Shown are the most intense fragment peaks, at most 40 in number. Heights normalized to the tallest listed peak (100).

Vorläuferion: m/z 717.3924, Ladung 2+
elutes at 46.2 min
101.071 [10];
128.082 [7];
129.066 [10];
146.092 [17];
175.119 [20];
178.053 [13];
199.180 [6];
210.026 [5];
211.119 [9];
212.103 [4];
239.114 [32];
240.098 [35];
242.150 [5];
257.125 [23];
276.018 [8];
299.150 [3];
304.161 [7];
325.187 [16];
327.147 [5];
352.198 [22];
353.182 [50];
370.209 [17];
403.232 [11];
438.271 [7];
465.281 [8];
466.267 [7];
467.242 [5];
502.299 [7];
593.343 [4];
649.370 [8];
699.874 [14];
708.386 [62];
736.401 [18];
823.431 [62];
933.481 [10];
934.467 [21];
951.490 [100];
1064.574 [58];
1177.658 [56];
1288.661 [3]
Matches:
#1 QQLIQSSFVVER (near certain)
PTMs: none
Chemical formula: C63H104N18O20
Calculated mass: 1432.7674 Da
Precursor mass error: +2.0 ppm
Intensity explained: 84%
Protein: Signal transducer and activator of transcription 1-alpha/beta (STAT1, P42224)
Species: Homo sapiens
Precursor neutral mass: 1432.770 Da
Cleavage: one end was not made by the enzyme
Order not fixed by the main ion series: none
Peak labels:
ion	m/z
a1	101.07
y1	175.12
b2-H2O	239.11
b2-NH3	240.10
int(QL)	242.15
b2	257.13
y2	304.16
b3-H2O	352.20
b3-NH3	353.18
b3	370.21
y3	403.23
b4-H2O	465.28
b4-NH3	466.27
y8-H2O++	467.24
y4	502.30
b5-H2O	593.34
y5	649.37
precursor-H2O++	708.39
y6	736.40
y7	823.43
y8-H2O	933.48
y8-NH3	934.47
y8	951.49
y9	1064.57
y10	1177.66

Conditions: Protease for the digest: trypsin. Data were collected with HCD fragmentation on Q Exactive.